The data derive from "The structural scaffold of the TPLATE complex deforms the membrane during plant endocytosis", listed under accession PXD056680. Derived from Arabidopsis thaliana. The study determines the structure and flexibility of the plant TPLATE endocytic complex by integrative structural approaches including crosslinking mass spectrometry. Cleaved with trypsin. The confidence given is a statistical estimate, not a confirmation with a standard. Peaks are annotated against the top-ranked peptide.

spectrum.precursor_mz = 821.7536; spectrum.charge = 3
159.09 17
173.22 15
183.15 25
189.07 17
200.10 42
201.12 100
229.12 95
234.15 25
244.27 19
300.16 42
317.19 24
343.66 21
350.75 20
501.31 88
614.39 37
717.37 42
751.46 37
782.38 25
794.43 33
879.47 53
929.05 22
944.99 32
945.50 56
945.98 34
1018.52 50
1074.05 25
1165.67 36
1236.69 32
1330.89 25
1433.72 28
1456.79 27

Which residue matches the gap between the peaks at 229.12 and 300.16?
They sit 71.04 apart, and that matches alanine (A) (residue mass 71.04).

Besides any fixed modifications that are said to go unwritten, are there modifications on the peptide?
None to report.

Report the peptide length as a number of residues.
Number of residues: 23.

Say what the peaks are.
y2 234.15 | y5 501.31 | y6 614.39 | y7 751.46 | y11 1165.67 | y12 1236.69 | y14 1456.79 | y15^2+ 794.43 | y17^2+ 879.47 | y18^2+ 944.99 | y19^2+ 1018.52 | b2 229.12 | b3 300.16 | y20-17^2+ 1074.05 | a2 201.12 | GM internal 189.07 | AQ internal 200.10

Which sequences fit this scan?
DLAQFMLGMGYATEALHLPGISK
Chance of being right: 0.99

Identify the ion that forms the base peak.
Ion: a2. m/z: 201.12. Corresponds to the first 2 residues (DL), charge 1+, minus CO.